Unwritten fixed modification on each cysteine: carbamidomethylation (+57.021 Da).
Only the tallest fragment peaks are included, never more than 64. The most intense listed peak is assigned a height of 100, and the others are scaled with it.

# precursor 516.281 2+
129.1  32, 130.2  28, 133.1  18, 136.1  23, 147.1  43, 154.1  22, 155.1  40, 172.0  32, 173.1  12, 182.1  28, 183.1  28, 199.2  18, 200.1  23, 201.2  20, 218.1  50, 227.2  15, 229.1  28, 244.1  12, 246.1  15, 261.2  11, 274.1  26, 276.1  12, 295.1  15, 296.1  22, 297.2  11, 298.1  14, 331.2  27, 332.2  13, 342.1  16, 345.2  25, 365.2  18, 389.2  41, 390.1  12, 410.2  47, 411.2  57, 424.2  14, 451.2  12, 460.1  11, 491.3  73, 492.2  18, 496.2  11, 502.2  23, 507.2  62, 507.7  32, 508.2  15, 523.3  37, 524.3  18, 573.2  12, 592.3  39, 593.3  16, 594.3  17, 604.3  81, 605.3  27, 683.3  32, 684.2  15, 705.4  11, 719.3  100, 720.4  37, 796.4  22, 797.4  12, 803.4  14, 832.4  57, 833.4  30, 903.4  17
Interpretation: QALDICLAK - 0.99
Formula: C44H78N12O14S
Calculated mass: 1030.5481 Da
Matched intensity: 54%
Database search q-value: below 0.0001
Source protein: 6-phosphogluconolactonase (pgl, Q118T7)
Residues: 17-25
Residues the ladder does not order: none
Ions assigned: 129.1 [y1-H2O]; 147.1 [y1]; 172.0 [a2]; 182.1 [b2-H2O]; 200.1 [b2]; 218.1 [y2]; 246.1 [y4^2]; 295.1 [b3-H2O]; 296.1 [b3-NH3]; 331.2 [y3]; 411.2 [b4-NH3]; 491.3 [y4]; 492.2 [y4 M+1]; 507.2 [precursor-H2O^2]; 523.3 [b5-H2O]; 604.3 [y5]; 605.3 [y5 M+1]; 683.3 [b6-H2O]; 719.3 [y6]; 720.4 [y6 M+1]; 796.4 [b7-H2O]; 832.4 [y7]; 833.4 [y7 M+1]; 903.4 [y8]

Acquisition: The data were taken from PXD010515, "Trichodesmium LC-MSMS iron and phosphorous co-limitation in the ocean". The biological source of the sample is Trichodesmium erythraeum IMS101. Experimental condition: strain: IMS101. Proteolytic enzyme: trypsin. The data come from Orbitrap Fusion. Expect fragment mass errors of up to 0.5 m/z.